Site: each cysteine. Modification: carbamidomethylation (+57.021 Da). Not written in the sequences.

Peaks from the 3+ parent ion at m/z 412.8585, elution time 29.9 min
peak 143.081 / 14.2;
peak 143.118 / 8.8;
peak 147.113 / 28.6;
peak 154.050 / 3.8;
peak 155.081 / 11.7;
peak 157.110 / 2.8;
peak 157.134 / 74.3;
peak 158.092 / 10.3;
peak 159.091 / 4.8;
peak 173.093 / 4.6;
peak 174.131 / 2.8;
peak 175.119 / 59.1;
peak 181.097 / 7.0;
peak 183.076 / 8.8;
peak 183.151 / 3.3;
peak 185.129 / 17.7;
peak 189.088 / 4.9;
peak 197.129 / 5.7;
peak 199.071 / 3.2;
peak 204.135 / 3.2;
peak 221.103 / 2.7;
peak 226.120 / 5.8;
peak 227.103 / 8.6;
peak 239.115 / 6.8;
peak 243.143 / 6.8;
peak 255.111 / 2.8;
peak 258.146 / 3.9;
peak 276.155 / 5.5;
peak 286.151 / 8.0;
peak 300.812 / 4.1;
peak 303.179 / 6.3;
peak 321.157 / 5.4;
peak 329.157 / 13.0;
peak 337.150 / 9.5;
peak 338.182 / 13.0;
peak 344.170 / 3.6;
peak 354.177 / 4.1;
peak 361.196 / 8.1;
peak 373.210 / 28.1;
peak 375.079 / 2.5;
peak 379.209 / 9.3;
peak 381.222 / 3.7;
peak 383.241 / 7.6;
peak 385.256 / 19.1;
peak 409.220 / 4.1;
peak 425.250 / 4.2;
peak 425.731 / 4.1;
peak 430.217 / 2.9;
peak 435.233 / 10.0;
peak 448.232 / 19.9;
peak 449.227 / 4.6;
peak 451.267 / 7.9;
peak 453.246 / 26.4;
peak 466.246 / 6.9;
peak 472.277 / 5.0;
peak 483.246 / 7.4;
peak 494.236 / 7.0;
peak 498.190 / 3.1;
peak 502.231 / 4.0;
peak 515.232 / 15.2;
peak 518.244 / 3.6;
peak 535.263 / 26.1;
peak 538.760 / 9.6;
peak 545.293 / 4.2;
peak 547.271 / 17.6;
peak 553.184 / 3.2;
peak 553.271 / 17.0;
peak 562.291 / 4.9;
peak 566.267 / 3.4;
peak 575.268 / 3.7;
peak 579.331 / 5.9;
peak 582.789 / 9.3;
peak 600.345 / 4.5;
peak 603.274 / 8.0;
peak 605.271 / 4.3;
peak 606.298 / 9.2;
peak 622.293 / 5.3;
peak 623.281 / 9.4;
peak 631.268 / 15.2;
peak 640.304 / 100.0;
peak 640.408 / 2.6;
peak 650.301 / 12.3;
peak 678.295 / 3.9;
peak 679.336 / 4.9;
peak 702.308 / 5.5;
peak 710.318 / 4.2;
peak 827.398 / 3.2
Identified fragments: y1 = 175.119, y2 = 361.196, y3 = 448.232, y4 = 535.263, y5 = 606.298, y9++ = 575.268, b4 = 502.231, b5 = 631.268, b6 = 702.308, y1-H2O = 157.110, y1-NH3 = 158.092, y2-NH3 = 344.170, y3-H2O = 430.217, y4-NH3 = 518.244, y9-H2O++ = 566.267, b2-H2O = 199.071, a2 = 189.088, a5 = 603.274, imm(W) = 159.091
Suggested sequence: SEREEASSWR (confidence 99%)
Elemental formula: C50H77N17O20
Theoretical neutral mass: 1235.5531 Da
Matched intensity: 22%
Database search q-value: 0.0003
Observed mass: 1235.554 Da
Order not fixed by the main ion series: E2-E4

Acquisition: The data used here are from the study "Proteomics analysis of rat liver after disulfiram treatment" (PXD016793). The origin of the sample is Rattus norvegicus. Sample details: strain: Sprague-Dawley; material: liver; treatment: disulfiram; dose: 100 mg/kg body weight; medium: standard diet; time: 12 weeks. Peptides were generated by digestion with trypsin. Tandem mass spectra were obtained on Q Exactive by means of HCD fragmentation.